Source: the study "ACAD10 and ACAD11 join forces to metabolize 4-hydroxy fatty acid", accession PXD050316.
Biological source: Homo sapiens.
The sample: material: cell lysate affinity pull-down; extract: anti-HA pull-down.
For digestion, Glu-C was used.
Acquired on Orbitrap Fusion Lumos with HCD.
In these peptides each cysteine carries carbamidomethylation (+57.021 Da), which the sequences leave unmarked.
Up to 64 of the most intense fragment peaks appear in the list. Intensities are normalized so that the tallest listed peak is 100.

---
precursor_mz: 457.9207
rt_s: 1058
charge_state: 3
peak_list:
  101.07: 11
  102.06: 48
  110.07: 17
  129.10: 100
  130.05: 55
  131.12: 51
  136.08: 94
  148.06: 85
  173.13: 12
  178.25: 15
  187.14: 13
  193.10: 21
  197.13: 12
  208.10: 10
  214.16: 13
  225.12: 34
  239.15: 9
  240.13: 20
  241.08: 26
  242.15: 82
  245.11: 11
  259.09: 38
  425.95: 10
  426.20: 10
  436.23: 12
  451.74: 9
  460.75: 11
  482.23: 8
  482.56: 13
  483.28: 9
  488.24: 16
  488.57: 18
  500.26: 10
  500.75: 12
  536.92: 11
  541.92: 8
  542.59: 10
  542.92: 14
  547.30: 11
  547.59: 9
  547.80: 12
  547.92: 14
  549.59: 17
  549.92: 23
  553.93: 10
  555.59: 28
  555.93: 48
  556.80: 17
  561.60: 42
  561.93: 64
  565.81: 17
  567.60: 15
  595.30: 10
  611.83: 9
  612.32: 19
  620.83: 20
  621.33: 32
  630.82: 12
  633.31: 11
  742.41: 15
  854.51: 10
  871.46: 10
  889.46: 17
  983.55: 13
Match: LQLQKQKVEEE [very likely]
PTMs: none | Chemical formula: C59H102N16O21 | Monoisotopic mass: 1370.7405 Da | Error: -0.2 ppm | Explained intensity: 36% | Bonds covered: 4 of 10 | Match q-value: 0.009 | Protein: Desmoplakin (DSP, P15924) | Location: 1566-1576 | Order not fixed by the main ion series: L1-Q2, L3-Q4, K5-Q6, K7-E10
Annotation:
101.07	Imm-Q
102.06	Imm-E
130.05	y1-H2O
148.06	y1
214.16	a2
225.12	b2-NH3
242.15	b2
259.09	y2-H2O
436.23	y7-H2O++
500.26	y8-H2O++
500.75	y8-NH3++
556.80	y9-H2O++
565.81	y9++
620.83	y10-H2O++
621.33	y10-NH3++
633.31	y5
871.46	y7-H2O
889.46	y7